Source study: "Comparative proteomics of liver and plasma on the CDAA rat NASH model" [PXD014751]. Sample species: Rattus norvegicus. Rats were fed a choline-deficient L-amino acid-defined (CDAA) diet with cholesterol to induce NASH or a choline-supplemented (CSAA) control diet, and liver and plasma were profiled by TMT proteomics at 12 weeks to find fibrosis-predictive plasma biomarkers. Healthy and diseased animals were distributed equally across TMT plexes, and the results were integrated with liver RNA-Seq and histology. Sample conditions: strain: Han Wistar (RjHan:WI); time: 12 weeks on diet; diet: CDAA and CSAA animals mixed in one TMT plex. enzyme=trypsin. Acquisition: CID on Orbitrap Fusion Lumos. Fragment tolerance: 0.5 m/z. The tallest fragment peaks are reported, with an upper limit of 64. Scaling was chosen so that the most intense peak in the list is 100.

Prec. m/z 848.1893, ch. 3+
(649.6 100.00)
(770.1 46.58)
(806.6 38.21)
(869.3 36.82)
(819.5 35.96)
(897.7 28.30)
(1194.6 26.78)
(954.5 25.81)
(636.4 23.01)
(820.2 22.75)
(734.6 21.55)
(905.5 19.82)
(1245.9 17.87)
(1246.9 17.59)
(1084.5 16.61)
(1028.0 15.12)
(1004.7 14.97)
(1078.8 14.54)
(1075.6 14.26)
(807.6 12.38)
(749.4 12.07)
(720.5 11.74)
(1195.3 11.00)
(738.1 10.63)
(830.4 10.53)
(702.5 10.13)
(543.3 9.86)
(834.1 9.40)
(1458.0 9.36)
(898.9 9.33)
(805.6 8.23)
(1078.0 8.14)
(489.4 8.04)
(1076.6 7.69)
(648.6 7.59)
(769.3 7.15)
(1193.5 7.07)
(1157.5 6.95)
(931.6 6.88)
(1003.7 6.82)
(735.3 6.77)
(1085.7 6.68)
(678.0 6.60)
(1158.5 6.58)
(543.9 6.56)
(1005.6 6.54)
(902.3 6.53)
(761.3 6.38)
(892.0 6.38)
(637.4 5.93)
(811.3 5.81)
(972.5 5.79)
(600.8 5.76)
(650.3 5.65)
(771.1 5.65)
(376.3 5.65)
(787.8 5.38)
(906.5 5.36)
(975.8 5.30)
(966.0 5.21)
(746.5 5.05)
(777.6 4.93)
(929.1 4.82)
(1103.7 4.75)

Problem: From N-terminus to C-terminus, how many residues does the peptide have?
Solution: It contains 18 residues.

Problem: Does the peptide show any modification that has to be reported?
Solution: Yes, as follows: a TMT 6/10/11-plex tag on the N-terminus, a TMT 6/10/11-plex tag on K5 and a TMT 6/10/11-plex tag on K18.

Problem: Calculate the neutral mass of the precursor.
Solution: 2541.546 Da, the result of (m/z minus 1.00728) times 3.

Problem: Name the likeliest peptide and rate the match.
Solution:
* [TMT6plex]-GEALK[TMT6plex]QPDGIAVVGIFLK[TMT6plex]: 99%

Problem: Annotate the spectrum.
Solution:
* 376.3 = y_1
* 489.4 = y_2
* 543.3 = b_6^2+
* 636.4 = y_3
* 637.4 = y_3 isotope
* 649.6 = b_8^2+
* 678.0 = b_9^2+
* 720.5 = y_12-H2O^2+
* 734.6 = b_10^2+
* 749.4 = y_4
* 770.1 = b_11^2+
* 806.6 = y_5
* 807.6 = y_5 isotope
* 819.5 = b_12^2+
* 869.3 = b_13^2+
* 897.7 = b_14^2+
* 905.5 = y_6
* 906.5 = y_6 isotope
* 954.5 = b_15^2+
* 1004.7 = y_7
* 1005.6 = y_7 isotope
* 1028.0 = b_16^2+
* 1075.6 = y_8
* 1076.6 = y_8 isotope
* 1084.5 = b_17^2+
* 1085.7 = b_6
* 1245.9 = y_10
* 1246.9 = y_10 isotope
* 1458.0 = y_12

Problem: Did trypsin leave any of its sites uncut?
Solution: Yes, 1; the enzyme did not cut after K5.